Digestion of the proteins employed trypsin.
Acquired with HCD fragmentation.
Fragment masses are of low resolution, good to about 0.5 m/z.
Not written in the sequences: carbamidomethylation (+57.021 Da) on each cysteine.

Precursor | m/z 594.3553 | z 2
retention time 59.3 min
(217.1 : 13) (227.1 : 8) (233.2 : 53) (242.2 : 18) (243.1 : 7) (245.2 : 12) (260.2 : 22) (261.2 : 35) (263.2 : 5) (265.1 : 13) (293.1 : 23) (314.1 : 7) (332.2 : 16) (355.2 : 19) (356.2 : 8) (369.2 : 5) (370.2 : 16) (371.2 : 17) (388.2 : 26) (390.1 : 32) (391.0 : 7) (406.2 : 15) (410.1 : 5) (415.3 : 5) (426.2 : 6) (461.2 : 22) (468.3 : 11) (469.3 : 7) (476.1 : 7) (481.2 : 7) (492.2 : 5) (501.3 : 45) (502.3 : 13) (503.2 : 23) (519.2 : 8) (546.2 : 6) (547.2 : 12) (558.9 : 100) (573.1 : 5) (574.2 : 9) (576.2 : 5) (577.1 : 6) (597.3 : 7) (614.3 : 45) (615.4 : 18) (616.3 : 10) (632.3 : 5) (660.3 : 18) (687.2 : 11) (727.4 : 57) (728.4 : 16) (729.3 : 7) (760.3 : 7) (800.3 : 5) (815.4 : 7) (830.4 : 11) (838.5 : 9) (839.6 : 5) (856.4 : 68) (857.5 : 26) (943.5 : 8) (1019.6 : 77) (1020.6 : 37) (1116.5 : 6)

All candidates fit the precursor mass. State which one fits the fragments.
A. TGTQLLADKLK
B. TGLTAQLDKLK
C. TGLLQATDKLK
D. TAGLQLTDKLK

A, i.e. TGTQLLADKLK.

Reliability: 0.99
Fragment matches: 503.2 y4+, 574.2 y5+, 687.2 y6+, 501.3 b5+, 614.3 b6+, 800.3 b8+, 597.3 b6-NH3+, 242.2 b3-H2O+ or y2-H2O+, 260.2 y2+ or b3+, 370.2 b4-H2O+ or y3-H2O+, 371.2 b4-NH3+ or y3-NH3+, 388.2 b4+ or y3+, 502.3 b5+ 13C, 615.4 b6+ 13C